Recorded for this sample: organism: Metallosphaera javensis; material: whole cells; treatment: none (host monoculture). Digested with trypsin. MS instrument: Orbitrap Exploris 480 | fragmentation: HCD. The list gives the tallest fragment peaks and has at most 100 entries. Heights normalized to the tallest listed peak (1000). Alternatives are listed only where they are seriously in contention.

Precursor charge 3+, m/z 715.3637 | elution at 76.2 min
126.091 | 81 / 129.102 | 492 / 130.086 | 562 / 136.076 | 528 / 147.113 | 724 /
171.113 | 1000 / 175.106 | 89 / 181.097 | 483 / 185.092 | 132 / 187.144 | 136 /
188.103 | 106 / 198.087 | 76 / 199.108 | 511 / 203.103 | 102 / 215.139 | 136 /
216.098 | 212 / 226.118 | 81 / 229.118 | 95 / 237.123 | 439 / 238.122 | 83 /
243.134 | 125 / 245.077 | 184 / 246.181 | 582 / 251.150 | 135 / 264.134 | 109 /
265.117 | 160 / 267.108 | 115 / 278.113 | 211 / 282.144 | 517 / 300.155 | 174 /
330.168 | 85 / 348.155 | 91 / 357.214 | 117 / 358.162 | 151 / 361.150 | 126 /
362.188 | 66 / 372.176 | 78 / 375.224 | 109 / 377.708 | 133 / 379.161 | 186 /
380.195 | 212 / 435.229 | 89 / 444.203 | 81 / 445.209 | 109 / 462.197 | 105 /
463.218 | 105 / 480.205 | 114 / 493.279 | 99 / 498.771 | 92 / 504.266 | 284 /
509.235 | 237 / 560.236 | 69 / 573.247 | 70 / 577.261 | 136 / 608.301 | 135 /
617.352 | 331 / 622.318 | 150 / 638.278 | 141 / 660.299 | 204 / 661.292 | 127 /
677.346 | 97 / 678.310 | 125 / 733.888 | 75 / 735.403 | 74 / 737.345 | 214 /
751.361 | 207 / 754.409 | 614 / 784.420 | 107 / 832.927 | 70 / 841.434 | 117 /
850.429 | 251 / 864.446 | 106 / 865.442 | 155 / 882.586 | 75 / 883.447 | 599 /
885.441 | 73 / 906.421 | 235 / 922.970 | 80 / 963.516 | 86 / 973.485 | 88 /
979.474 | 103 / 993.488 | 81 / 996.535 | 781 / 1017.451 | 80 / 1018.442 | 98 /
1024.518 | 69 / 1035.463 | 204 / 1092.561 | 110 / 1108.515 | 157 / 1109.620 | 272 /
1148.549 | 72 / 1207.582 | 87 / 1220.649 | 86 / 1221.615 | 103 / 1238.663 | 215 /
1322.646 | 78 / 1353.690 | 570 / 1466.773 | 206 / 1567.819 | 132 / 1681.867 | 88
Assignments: y1 +K = 147.113, y2 +V = 246.181, y3 +E = 375.224, y4 +E = 504.266, y5 +L = 617.352, y6 +H = 754.409, y6^2 = 377.708, y7 +E = 883.447, y8 +L = 996.535, y8^2 = 498.771, y9 +I = 1109.620, y10 +E = 1238.663, y11 +D = 1353.690, y11^2 = 677.346, y12 +L = 1466.773, y12^2 = 733.888, y13 +T = 1567.819, y13^2 = 784.420, y14 +N = 1681.867, y14^2 = 841.434, y15^2 +Y = 922.970, y16^2 +T = 973.485, b2 +PT = 199.108, b3 +T = 300.155, b4 +Y = 463.218, b5 +N = 577.261, b6 +T = 678.310, b8 +LD = 906.421, b9 +E = 1035.463, b10 +I = 1148.549, b15^2 = 885.441, y1-H2O = 129.102, y1-NH3 = 130.086, y3-H2O = 357.214, y7-H2O = 865.442, y10-H2O = 1220.649, y14-NH3^2 = 832.927, b2-H2O = 181.097, b3-H2O = 282.144, b4-H2O = 445.209, b5-NH3 = 560.236, b6-H2O = 660.299, b9-H2O = 1017.451, b9-NH3 = 1018.442, a2 = 171.113, internal TT-CO = 175.106, internal TT-H2O = 185.092, internal TL-CO = 187.144, internal NT-CO = 188.103, internal NT-H2O = 198.087, internal TT = 203.103, internal TL = 215.139, internal NT = 216.098, internal LD = 229.118, internal TY-CO = 237.123, internal EI = 243.134, internal DE = 245.077, internal HL = 251.150, internal TY = 265.117, internal EH = 267.108, internal YN = 278.113, internal TLD = 330.168, internal LDE = 358.162, internal TYN-H2O = 361.150, internal LEE = 372.176, internal TYN = 379.161, internal LEH = 380.195, internal TTYN = 480.205, internal ILEH = 493.279, internal EHLE = 509.235, immonium Y = 136.076
What it could be:
#1 PTTYNTLDEILEHLEEVK: firm
Mods: none
Formula: C95H150N22O34
Calculated mass: 2143.0685 Da
Error: +0.4 ppm
Share of listed intensity explained: 83%
Bonds covered: 16 of 17
Precursor neutral mass: 2143.069 Da
Termini: one end was not made by the enzyme